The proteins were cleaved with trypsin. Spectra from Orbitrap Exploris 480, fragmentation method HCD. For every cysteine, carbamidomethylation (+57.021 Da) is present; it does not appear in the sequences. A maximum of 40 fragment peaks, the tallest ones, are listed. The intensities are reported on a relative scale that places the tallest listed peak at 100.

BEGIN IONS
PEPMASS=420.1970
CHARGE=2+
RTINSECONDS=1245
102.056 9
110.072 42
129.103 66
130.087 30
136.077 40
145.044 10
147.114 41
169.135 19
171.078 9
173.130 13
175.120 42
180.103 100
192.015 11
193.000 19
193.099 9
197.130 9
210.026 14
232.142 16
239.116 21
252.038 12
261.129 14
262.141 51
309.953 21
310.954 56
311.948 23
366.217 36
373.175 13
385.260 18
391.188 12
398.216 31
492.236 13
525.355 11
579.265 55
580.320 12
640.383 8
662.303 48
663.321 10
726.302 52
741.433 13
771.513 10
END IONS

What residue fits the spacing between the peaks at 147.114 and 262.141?
The residue matching the gap of 115.027 is aspartate (D), residue mass 115.027.

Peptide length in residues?
A total of 7 residues.

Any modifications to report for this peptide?
Yes, as follows: oxidation on M2.

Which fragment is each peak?
147.114 y1 +K
262.141 y2 +D
391.188 y3 +E
492.236 y4 +T
579.265 y5 +S
726.302 y6 +M(ox)
261.129 b2 +IM(ox)
129.103 y1-18
130.087 y1-17
373.175 y3-18
662.303 y6-64
197.130 b2-64
102.056 imm. E

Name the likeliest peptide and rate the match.
- IM(ox)STEDK - confident, 99%

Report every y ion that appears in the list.
y1, y2, y3, y4, y5 and y6.